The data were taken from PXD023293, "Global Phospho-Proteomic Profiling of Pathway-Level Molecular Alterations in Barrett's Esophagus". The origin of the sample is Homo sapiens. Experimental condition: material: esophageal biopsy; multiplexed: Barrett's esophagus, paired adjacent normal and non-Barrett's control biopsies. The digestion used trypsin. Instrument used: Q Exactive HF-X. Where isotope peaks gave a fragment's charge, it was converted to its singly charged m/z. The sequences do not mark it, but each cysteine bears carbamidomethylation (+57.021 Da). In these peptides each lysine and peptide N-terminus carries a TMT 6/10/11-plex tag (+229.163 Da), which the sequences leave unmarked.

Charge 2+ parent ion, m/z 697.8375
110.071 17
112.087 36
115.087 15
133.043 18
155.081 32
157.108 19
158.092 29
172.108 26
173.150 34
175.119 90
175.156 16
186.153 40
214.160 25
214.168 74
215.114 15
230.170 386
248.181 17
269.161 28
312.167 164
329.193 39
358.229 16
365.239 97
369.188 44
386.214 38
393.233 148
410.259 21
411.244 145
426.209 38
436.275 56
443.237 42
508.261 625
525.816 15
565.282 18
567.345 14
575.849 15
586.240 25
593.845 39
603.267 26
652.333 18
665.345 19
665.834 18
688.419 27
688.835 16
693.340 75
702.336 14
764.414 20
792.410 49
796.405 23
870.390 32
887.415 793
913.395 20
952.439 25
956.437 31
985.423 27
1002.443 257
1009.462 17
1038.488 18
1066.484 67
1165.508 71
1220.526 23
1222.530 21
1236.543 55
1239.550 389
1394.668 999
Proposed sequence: YN[+0.9840]GQVCGGPGR
Confidence: 99%
PTMs: deamidation on N2
Theoretical neutral mass: 1393.6611 Da
Mass error: -0.5 ppm
Cleavages seen: 9 of 10
Precursor neutral mass: 1393.660 Da
Residues the ladder does not order: P9-G10
Peak identities: R-NH3 immonium = 112.09 | C(cam) immonium = 133.04 | int(GP) = 155.08 | y1-H2O = 157.11 | y1-NH3 = 158.09 | y1 = 175.12 | y2-NH3 = 215.11 | cleaved tag = 230.17 | y3-NH3 = 312.17 | y3 = 329.19 | a1 = 365.24 | y4-NH3 = 369.19 | y4 = 386.21 | b1 = 393.23 | y5-NH3 = 426.21 | y5 = 443.24 | b2 = 508.26 | b3 = 565.28 | y6-NH3 = 586.24 | y6 = 603.27 | a4 = 665.35 | precursor-H2O 2+ = 688.84 | b4 = 693.34 | y7 = 702.34 | a5 = 764.41 | b5 = 792.41 | y9-NH3 = 870.39 | y9 = 887.42 | b6 = 952.44 | y10-NH3 = 985.42 | y10 = 1002.44 | b7 = 1009.46 | a8 = 1038.49 | b8 = 1066.48 | precursor = 1394.67